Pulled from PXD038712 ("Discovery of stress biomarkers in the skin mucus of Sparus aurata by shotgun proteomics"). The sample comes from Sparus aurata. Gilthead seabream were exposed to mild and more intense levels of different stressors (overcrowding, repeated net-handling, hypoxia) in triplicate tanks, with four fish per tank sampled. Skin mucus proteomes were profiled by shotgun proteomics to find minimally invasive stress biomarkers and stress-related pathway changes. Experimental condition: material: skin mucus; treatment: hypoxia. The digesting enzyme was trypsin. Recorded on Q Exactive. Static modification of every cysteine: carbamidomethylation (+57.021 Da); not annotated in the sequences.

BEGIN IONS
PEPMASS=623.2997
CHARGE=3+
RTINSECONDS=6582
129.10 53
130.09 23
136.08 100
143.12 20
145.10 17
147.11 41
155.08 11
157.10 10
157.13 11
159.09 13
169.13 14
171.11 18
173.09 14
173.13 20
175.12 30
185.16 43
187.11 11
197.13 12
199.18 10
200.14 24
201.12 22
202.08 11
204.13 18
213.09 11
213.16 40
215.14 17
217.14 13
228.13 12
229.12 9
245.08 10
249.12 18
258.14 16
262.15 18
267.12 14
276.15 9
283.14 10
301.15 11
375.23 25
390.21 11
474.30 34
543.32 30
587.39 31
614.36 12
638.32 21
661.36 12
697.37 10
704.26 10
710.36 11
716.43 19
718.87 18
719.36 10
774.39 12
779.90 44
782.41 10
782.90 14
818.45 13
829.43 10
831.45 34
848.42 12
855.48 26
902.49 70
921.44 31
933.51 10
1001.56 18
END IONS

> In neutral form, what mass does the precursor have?
It is 1866.877 Da, since (m/z − 1.00728) × 3 gives that value.

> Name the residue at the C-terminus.
Arginine, written R.

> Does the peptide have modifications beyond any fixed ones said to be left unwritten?
No modification to report.

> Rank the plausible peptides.
  NSVGADCYVADELVLSR (99%)

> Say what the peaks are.
136.08	immonium Y
175.12	y1
202.08	b2
228.13	VGA internal
262.15	y2
283.14	b3-H2O
301.15	b3
375.23	y3
474.30	y4
587.39	y5
704.26	b7
716.43	y6
831.45	y7
902.49	y8
1001.56	y9

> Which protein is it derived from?
Zgc:152830 (zgc:152830, A0A671U9K6), residues 320 to 336.

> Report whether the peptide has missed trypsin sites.
Zero.